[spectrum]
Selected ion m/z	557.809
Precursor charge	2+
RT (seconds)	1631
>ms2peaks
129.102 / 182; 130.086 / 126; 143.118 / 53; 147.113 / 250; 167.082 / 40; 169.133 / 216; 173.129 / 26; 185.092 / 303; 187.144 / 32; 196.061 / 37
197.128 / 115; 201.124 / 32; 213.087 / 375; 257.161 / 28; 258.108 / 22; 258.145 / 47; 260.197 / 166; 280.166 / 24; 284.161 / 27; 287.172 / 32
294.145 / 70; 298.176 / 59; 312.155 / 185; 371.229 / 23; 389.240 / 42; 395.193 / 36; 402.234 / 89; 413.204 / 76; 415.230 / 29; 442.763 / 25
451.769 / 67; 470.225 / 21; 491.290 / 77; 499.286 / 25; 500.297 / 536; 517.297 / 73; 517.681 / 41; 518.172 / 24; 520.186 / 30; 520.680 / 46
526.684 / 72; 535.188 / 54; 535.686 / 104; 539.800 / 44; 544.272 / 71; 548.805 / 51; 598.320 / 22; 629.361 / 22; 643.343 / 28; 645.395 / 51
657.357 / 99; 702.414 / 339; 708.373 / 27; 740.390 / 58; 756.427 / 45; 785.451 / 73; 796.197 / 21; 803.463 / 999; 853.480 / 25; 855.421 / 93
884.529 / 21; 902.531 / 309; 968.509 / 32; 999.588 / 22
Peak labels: 803.46 is y7; 500.30 is y9 2+; 213.09 is b2; 702.41 is y6; 902.53 is y8; 185.09 is a2; 147.11 is y1; 169.13 is internal PV-CO; 312.16 is b3; 129.10 is y1-H2O; 260.20 is y2; 130.09 is y1-NH3; 197.13 is internal PV; 855.42 is b8; 402.23 is y7 2+; 491.29 is y9-H2O 2+; 413.20 is b4; 785.45 is y7-H2O; 517.30 is y4; 294.15 is b3-H2O; 451.77 is y8 2+; 298.18 is internal PVT; 645.40 is y5; 548.81 is p-H2O 2+; 258.15 is internal VTG; 389.24 is y3; 395.19 is b4-H2O; 201.12 is internal VT; 968.51 is b9; 287.17 is internal TGK; 415.23 is internal TGKQ; 257.16 is internal KQ; 708.37 is b7-H2O; 284.16 is a3; 173.13 is internal VT-CO; 442.76 is y8-H2O 2+; 499.29 is y4-H2O; 280.17 is internal PVT-H2O; 371.23 is y3-H2O; 598.32 is b6; 999.59 is y9; 258.11 is internal QE; 884.53 is y8-H2O; 470.23 is b5
Sequence: DPVTGKQELK 99%
Modifications: none
Formula: C48H83N13O17
Monoisotopic mass: 1113.6030 Da
Intensity explained: 85%
Cleavages seen: 9 of 9
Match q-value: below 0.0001
Protein: Protein 4.1 homolog isoform X1 (LOC113494423, A0A7E5VJS5)
Protein positions: 1954-1963
Taxon: Trichoplusia ni

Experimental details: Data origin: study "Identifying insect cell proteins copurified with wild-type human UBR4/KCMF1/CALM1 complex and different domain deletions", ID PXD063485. The biological source of the sample is Trichoplusia ni. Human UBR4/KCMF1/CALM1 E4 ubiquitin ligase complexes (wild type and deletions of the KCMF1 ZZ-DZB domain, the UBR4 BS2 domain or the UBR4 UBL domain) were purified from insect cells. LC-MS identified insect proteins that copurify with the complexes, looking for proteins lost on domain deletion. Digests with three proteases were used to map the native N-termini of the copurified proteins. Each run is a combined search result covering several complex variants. The sample: strain: High Five cells; material: purified recombinant human UBR4/KCMF1/CALM1 complex with copurified insect proteins; extract: HisTrap affinity and size-exclusion purification. Peptides were produced with trypsin as the protease. The fragmentation method was HCD, and the measurements were made on Orbitrap Exploris 480.